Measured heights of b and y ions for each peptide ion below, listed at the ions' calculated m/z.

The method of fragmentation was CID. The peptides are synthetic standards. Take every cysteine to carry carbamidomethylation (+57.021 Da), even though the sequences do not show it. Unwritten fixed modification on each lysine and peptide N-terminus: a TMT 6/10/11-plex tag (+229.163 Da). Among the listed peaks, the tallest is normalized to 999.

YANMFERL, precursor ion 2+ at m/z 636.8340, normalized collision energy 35
288.20 <360>(y2) 393.23 <300>(b1) 417.25 <50>(y3) 464.27 <190>(b2)
564.31 <90>(y4) 571.29 <889>(b7 2+) 578.31 <430>(b3) 695.35 <120>(y5)
709.35 <799>(b4) 809.40 <220>(y6) 856.42 <679>(b5) 880.43 <549>(y7)
985.47 <999>(b6)

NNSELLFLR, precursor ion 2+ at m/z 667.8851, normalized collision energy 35
288.20 <50>(y2) 344.21 <120>(b1) 435.27 <100>(y3) 458.26 <130>(b2)
545.29 <130>(b3) 548.36 <80>(y4) 661.44 <470>(y5) 674.33 <450>(b4)
787.41 <749>(b5) 790.48 <90>(y6) 877.51 <240>(y7) 900.50 <999>(b6)
991.56 <270>(y8) 1047.57 <669>(b7) 1160.65 <400>(b8)

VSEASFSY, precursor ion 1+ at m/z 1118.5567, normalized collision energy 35
329.24 <180>(b1) 416.27 <250>(b2) 503.21 <30>(y4) 545.31 <819>(b3)
574.25 <20>(y5) 616.35 <799>(b4) 703.38 <999>(b5) 790.33 <20>(y7)
850.45 <619>(b6) 937.48 <639>(b7)

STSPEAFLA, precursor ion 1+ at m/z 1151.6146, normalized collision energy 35
418.25 <50>(b2) 505.28 <190>(b3) 647.34 <40>(y6) 731.38 <410>(b5)
802.41 <490>(b6) 949.48 <979>(b7) 1062.57 <999>(b8)

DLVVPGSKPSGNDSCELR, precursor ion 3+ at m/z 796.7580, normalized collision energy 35
288.20 <70>(y2) 289.14 <20>(y4 2+) 345.20 <260>(b1) 417.25 <90>(y3)
447.19 <70>(y7 2+) 458.28 <280>(b2) 475.70 <10>(y8 2+) 557.35 <579>(b3)
567.75 <20>(y10 2+) 577.28 <70>(y4) 627.89 <669>(b8 2+) 656.42 <689>(b4)
664.31 <969>(y5) 676.42 <60>(b9 2+) 719.94 <220>(b10 2+) 746.37 <270>(y11 2+)
748.45 <70>(b11 2+) 753.47 <230>(b5) 779.34 <240>(y6) 789.89 <120>(y12 2+)
805.47 <50>(b12 2+) 818.40 <80>(y13 2+) 862.98 <999>(b13 2+) 866.93 <879>(y14 2+)
893.38 <30>(y7) 897.52 <30>(b7) 906.50 <120>(b14 2+) 916.46 <370>(y15 2+)
950.40 <90>(y8) 966.00 <160>(y16 2+) 986.51 <50>(b15 2+) 1022.54 <310>(y17 2+)
1037.43 <100>(y9) 1051.04 <280>(b16 2+) 1107.58 <220>(b17 2+) 1134.48 <490>(y10)
1254.78 <40>(b8) 1438.87 <20>(b10) 1578.77 <20>(y12) 1732.85 <40>(y14)